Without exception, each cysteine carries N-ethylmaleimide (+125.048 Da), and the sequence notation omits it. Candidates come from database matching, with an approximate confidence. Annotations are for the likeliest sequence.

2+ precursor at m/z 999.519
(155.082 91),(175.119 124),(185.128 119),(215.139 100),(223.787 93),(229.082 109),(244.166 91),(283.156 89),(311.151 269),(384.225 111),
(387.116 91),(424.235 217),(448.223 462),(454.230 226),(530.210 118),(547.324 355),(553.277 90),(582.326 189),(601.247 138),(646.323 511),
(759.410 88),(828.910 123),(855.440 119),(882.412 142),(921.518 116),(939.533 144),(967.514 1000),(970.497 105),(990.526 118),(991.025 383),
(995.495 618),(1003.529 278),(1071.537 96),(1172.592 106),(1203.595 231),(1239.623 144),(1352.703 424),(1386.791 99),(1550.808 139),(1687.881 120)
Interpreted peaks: 283.156 a2, 311.151 b2, 384.225 y4-CH4SO, 424.235 b3, 448.223 y4, 553.277 b4, 582.326 y6-CH4SO, 646.323 y6, 759.410 y7, 882.412 b7, 939.533 y9-CH4SO, 967.514 precursor-CH4SO^2, 995.495 b8, 1003.529 y9, 1239.623 b10, 1352.703 b11, 1550.808 b13, 1687.881 y15
Sequence: [Delta:H(2)C(2)]-HFIENTNLPFLPTPM[Oxidation]GK
Conf.: 60%
Not ruled out: none of these [40%]

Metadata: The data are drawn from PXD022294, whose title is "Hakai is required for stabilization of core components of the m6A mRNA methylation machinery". The biological source of the sample is Drosophila melanogaster. Sample conditions: strain: S2R+; material: cells; silac mix: Hakai knockdown (heavy) vs lacZ control knockdown (light), forward. Protease used: trypsin. Peptides were fragmented with HCD and the spectra were recorded on Q Exactive Plus.